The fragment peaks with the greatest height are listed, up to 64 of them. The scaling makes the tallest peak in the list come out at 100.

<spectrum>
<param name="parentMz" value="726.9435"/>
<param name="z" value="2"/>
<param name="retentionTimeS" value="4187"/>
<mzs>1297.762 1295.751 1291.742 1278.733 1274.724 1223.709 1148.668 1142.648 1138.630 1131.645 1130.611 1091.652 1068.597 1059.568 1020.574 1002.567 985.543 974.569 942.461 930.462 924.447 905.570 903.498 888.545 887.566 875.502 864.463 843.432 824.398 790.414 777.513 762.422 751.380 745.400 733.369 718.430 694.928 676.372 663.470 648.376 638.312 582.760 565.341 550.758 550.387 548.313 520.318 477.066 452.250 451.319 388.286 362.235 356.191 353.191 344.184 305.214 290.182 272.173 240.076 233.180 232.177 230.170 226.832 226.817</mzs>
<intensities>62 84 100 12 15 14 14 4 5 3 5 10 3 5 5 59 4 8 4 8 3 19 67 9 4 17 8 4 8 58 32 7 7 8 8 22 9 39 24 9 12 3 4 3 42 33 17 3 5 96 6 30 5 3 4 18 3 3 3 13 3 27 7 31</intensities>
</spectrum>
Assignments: 451.319 -> y1, 903.498 -> b5, 1002.567 -> b6, 790.414 -> b4, 550.387 -> y2, 676.372 -> b3, 548.313 -> b2, 777.513 -> y4, 362.235 -> b1, 663.470 -> y3, 718.430 -> parent-NH3++, 905.570 -> y5, 305.214 -> whole tag, 520.318 -> a2, 875.502 -> a5, 1091.652 -> y6, 888.545 -> y5-NH3, 648.376 -> a3, 974.569 -> a6, 762.422 -> a4, 356.191 -> QNL internal, 985.543 -> b6-NH3
Plausible peptides:
* [TMTpro]-GWQNLVK[TMTpro] [99%]
Theoretical neutral mass: 1451.8746 Da
Precursor mass error: -1.5 ppm
Intensity explained: 54%
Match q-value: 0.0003
From protein: CTP synthase (pyrG, Q6MPP0)
Organism: Bdellovibrio bacteriovorus

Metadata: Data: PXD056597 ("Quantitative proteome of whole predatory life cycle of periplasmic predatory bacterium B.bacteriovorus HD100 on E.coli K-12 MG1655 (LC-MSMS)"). The origin of the sample is Bdellovibrio bacteriovorus HD100. Recorded for this sample: strain: HD100 and K-12 MG1655; material: cell pellet; genotype: wild type; medium: Ca/HEPES buffer. The digest was prepared with trypsin. Data acquired on Orbitrap Fusion Lumos.